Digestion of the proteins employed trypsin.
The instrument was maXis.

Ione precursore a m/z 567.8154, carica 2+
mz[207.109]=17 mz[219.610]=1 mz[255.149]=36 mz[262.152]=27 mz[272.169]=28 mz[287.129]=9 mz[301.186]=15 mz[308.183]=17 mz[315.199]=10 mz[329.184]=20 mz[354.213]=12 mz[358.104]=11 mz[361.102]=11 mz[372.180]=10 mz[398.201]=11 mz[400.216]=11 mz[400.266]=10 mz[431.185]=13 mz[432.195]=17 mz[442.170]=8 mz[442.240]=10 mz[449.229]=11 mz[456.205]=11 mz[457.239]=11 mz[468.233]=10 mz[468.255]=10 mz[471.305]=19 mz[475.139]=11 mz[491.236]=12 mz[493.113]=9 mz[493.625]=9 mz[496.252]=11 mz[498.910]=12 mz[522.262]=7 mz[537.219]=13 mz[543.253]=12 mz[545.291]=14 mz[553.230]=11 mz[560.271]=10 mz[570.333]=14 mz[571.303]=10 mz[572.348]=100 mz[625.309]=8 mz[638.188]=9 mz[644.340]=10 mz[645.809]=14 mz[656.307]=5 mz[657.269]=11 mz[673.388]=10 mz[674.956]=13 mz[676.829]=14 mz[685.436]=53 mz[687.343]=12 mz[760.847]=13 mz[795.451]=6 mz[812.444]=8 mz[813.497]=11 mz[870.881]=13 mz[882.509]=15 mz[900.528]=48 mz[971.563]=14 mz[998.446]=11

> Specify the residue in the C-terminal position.
Arginine [R].

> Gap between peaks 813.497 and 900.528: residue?
Between the peaks lies a gap of 87.031, matching serine (S), for which the residue mass is 87.032.

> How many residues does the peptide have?
10 amino acid residues.

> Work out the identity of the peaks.
y(2) 272.169; y(3) 400.266; y(4) 471.305; y(5) 572.348; y(6) 685.436; y(7) 813.497; y(8) 900.528; y(9) 971.563; y(2)-NH3 255.149; y(8)-H2O 882.509; b(4)-H2O 432.195; a(2) 207.109; int(TAK) 301.186; int(SQI) 329.184; int(ASQI) 400.216

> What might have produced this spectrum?
YASQITAKPR
Assignment confidence: 0.95
Other candidates: none in contention

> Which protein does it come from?
Elongation factor 2 (LOS1, Q9ASR1), residues 715 to 724 (other genes whose proteins hold it: 6).

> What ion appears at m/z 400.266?
The identity of the m/z 400.266 peak is y(3): the last 3 residues (KPR), charge 1+.

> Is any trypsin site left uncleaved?
None.

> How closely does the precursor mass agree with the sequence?
Error in ppm: -2.7 (calculated m/z 567.8169).